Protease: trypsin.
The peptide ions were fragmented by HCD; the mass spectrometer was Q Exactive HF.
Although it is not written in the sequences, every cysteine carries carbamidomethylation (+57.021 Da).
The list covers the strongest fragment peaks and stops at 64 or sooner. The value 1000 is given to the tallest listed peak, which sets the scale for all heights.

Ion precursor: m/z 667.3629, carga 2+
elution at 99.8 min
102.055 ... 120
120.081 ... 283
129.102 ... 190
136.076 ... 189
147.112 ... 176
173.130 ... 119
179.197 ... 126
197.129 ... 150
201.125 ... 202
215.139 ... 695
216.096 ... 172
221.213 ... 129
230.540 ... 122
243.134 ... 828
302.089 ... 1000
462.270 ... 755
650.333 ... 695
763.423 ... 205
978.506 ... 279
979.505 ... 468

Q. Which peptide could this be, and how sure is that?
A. ELLSQLGMPFAK
Match confidence: 99%

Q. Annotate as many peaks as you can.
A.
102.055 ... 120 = a1
120.081 ... 283 = immonium F
129.102 ... 190 = y1-H2O
136.076 ... 189 = unknown
147.112 ... 176 = y1
173.130 ... 119 = unknown
179.197 ... 126 = unknown
197.129 ... 150 = unknown
201.125 ... 202 = y2-NH3
215.139 ... 695 = a2
216.096 ... 172 = int SQ
221.213 ... 129 = unknown
230.540 ... 122 = unknown
243.134 ... 828 = b2
302.089 ... 1000 = unknown
462.270 ... 755 = y4
650.333 ... 695 = y6
763.423 ... 205 = y7
978.506 ... 279 = y9
979.505 ... 468 = unknown

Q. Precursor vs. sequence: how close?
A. That is an error of +0.1 ppm, since the calculated m/z is 667.3629.

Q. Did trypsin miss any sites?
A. The peptide contains none.

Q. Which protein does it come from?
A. Large ribosomal subunit protein uL5 (rplE, A0A3S6QMI5, Liquorilactobacillus hordei), residues 169 to 180.

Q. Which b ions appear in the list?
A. b2.